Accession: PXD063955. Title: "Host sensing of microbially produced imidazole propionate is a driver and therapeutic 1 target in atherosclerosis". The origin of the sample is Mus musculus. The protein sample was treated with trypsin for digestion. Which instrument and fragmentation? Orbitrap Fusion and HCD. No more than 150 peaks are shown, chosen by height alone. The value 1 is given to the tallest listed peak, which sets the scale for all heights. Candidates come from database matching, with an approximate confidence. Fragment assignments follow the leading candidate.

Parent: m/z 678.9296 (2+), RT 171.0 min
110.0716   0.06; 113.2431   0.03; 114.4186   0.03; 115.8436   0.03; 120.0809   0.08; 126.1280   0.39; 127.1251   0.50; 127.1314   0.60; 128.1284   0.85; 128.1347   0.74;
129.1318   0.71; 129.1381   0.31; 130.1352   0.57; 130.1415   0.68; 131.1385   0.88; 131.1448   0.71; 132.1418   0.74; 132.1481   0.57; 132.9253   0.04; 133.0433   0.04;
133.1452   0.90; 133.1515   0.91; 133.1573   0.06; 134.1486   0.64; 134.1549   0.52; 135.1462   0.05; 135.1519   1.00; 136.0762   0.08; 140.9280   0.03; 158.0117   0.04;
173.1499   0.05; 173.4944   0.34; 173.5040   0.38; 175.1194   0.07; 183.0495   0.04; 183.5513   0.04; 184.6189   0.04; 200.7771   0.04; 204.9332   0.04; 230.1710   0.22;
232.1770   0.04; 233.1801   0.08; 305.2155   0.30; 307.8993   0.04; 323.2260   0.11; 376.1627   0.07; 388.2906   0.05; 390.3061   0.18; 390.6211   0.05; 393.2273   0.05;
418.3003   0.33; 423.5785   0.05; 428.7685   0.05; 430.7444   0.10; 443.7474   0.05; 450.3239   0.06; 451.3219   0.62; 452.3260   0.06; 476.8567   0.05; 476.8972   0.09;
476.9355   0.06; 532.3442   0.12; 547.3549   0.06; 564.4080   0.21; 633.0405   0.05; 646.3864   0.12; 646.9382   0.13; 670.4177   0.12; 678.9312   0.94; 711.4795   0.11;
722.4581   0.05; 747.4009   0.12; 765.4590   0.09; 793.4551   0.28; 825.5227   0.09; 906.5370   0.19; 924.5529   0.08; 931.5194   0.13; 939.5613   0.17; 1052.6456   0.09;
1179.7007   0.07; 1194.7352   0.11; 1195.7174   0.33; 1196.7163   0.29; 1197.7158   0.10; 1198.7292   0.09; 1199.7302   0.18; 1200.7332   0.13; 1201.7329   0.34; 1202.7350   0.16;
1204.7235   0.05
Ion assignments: 120.08 -> imm. F, 126.13 -> reporter, 127.13 -> reporter, 127.13 -> reporter, 128.13 -> reporter, 128.13 -> reporter, 129.13 -> reporter, 129.14 -> reporter, 130.14 -> reporter, 130.14 -> reporter, 131.14 -> reporter, 131.14 -> reporter, 132.14 -> reporter, 132.15 -> reporter, 133.15 -> reporter, 133.15 -> reporter, 133.16 -> reporter, 134.15 -> reporter, 134.15 -> reporter, 135.15 -> reporter, 135.15 -> reporter, 305.22 -> whole tag, 376.16 -> GGNF internal, 390.31 -> a(1), 418.30 -> b(1), 451.32 -> y(1), 452.33 -> y(1) iso1, 532.34 -> b(3), 564.41 -> y(2), 646.39 -> b(4), 670.42 -> precursor-17^2+, 678.93 -> precursor^2+, 711.48 -> y(3), 765.46 -> a(5), 793.46 -> b(5), 825.52 -> y(4), 906.54 -> b(6), 939.56 -> y(6)
Peptide call: [+304.2071]-LGGNFIK[+304.2071]
Reliability: very likely, 95%
Theoretical neutral mass: 1355.8422 Da | Precursor error: +1.8 ppm | Bond coverage: 5 of 6 | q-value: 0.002 | From protein: Leucine-rich repeat-containing protein 58 (Lrrc58, Q3UGP9) | Position in protein: 168-174 | Species: Mus musculus | Observed mass: 1355.845 Da | Cleavage: one end was not made by the enzyme